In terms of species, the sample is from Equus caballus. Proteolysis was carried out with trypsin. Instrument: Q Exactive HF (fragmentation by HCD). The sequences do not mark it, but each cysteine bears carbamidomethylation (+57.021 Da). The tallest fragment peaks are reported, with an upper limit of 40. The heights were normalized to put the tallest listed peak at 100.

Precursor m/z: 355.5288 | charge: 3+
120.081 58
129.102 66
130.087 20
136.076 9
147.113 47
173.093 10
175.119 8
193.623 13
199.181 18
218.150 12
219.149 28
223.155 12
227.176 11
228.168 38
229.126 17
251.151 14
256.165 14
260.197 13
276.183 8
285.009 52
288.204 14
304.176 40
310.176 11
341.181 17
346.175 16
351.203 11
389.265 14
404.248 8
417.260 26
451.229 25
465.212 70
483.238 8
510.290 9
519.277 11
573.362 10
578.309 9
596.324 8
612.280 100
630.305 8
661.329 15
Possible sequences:
* RFLEDEKK, probability 0.99
Molecular formula: C47H77N13O15
Precursor error: -1.5 ppm
Matched intensity: 37%
Cleavages seen: 5 of 7
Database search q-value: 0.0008
Assignments:
ion	m/z
imm(F)	120.081
y1-18	129.102
y1-17	130.087
y1	147.113
y3-18^2+	193.623
a2	276.183
b2	304.176
a3	389.265
y3	404.248
b3	417.260
y4	519.277
y5-18	630.305
b5	661.329